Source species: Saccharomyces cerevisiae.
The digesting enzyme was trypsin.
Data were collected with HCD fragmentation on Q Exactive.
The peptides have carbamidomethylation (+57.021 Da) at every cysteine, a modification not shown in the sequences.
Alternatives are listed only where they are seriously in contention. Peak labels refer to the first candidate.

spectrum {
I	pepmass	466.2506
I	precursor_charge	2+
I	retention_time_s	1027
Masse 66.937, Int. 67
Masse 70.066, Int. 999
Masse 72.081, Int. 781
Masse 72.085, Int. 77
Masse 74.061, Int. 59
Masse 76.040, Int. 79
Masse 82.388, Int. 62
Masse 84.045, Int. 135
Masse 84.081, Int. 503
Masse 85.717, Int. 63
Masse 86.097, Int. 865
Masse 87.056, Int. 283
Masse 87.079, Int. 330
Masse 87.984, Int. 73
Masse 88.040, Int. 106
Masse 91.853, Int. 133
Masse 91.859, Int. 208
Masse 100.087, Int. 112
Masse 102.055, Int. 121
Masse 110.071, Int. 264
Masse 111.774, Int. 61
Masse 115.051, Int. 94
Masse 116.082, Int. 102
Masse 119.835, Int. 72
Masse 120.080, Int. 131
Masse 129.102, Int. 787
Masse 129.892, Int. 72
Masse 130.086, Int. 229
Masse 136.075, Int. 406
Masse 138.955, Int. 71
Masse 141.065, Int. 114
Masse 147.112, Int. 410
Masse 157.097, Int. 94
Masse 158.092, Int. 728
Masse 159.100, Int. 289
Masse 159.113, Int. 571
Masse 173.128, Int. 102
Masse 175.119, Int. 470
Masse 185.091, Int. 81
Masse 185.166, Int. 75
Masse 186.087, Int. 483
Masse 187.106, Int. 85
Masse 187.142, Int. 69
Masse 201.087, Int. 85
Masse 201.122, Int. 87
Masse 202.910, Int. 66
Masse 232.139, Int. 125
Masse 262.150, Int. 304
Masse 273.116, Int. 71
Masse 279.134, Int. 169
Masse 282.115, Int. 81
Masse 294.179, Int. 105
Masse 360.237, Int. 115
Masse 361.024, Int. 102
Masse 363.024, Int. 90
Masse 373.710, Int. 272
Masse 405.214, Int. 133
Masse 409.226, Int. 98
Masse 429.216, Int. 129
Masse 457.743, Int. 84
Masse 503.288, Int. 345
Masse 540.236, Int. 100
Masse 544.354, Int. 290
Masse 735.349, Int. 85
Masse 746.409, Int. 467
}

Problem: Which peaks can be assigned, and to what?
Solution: immonium K-17 (84.081) | immonium L/I (86.097) | a1 (87.056) | immonium D (88.040) | a2 (158.092) | y1 (175.119) | b2 (186.087) | y2 (232.139) | b3 (273.116) | y3 (360.237) | y7(2+) (373.710) | y8(2+) (409.226) | precursor-17(2+) (457.743) | y5 (544.354) | y7 (746.409)

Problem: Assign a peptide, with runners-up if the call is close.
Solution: {"NASDALKGR": 0.99}